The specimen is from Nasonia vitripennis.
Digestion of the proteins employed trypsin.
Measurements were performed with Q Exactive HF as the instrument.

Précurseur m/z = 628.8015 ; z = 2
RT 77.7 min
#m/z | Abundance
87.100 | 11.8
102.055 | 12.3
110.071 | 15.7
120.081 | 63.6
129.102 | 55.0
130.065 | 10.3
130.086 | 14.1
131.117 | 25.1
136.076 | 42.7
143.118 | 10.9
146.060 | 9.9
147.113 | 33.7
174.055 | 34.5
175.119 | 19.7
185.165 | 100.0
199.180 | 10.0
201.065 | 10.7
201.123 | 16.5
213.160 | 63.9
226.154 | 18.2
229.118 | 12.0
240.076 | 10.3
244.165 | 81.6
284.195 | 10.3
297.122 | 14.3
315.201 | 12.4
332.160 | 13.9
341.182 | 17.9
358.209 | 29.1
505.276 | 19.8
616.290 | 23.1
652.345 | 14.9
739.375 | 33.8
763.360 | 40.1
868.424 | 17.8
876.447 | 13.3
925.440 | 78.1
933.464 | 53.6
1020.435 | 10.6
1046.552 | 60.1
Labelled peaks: 147.113 is y1; 244.165 is y2; 358.209 is y3; 505.276 is y4; 652.345 is y5; 739.375 is y6; 868.424 is y7; 925.440 is y8; 332.160 is b2; 129.102 is y1-H2O; 130.086 is y1-NH3; 226.154 is y2-H2O; 341.182 is y3-NH3; 102.055 is imm E; 120.081 is imm F
Rank 1: LW[+31.9898]GESFFNPK
Confidence in the match: probable, 90%
Could also be: none
Modifications: dioxidation on W2
Calculated monoisotopic mass: 1255.5873 Da
Precursor mass error: +0.9 ppm
Backbone bonds with an ion: 8 of 9
Protein match: Tr-type G domain-containing protein (A0A7M7G7I0)
Position in protein: 250-259
Stretches of unproven order: L1-W2